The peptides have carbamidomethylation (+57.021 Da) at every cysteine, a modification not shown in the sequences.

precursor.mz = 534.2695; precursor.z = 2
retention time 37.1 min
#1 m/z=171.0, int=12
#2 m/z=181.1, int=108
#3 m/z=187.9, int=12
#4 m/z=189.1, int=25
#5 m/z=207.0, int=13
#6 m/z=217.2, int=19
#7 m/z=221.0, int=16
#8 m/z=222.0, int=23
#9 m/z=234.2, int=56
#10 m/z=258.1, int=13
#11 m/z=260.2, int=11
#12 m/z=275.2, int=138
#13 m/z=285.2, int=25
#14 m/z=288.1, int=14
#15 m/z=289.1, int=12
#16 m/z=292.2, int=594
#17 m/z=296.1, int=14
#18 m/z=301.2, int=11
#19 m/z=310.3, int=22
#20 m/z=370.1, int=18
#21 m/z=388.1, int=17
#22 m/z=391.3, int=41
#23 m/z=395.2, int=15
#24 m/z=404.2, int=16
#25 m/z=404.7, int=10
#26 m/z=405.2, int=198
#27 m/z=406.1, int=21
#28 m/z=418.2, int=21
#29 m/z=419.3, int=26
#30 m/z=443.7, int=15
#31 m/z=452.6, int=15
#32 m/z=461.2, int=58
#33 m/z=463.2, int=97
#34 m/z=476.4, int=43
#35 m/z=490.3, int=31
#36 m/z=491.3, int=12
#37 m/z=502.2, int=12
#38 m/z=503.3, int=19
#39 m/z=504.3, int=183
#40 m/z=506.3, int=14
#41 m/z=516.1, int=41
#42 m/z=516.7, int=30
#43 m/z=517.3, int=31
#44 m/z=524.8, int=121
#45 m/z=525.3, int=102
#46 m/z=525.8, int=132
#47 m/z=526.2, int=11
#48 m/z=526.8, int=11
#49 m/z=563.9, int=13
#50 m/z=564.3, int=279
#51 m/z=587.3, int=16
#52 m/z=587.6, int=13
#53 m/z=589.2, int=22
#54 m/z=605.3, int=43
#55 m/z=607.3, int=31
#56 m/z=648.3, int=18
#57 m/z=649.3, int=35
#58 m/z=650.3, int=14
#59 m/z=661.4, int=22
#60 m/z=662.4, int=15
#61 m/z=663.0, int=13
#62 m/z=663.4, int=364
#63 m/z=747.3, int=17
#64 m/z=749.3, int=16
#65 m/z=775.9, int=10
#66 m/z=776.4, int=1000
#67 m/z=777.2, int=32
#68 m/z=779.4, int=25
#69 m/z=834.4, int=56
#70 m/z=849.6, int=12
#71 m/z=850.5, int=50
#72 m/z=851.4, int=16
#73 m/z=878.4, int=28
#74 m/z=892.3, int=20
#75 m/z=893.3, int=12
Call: YQLVTGGDSK
Assignment confidence: near certain
Modifications: none
Chemical formula: C46H74N12O17
Monoisotopic mass: 1066.5295 Da
Explained intensity: 68%
Bond coverage: 5 of 9
From protein: FKBP3 basic tilted helix bundle domain-containing protein (AB1Y20_006610, A0AB34J193)
Location: 272-281
Observed mass: 1066.524 Da
Labelled peaks: y2 at 234.2; y5 at 463.2; y6 at 564.3; y7 at 663.4; y8 at 776.4; b2 at 292.2; b3 at 405.2; b4 at 504.3; b5 at 605.3; b8 at 834.4; b2-NH3 at 275.2; a4 at 476.4; parent-H2O^2 at 525.3; y8 13C at 777.2

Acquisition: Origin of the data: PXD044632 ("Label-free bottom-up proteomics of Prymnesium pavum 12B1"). The sample originates from Prymnesium parvum. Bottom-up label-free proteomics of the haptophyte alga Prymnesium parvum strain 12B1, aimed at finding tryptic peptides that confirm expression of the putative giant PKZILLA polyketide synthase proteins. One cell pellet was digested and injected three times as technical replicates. Conditions of this sample: strain: 12B1; material: lyophilized cell pellet; extract: tryptic peptides (urea/SDS lysate). Enzyme used for proteolysis: trypsin. Instrument used: Orbitrap Fusion. Fragmentation used: CID. The fragment scans are low resolution (about ±0.5 m/z).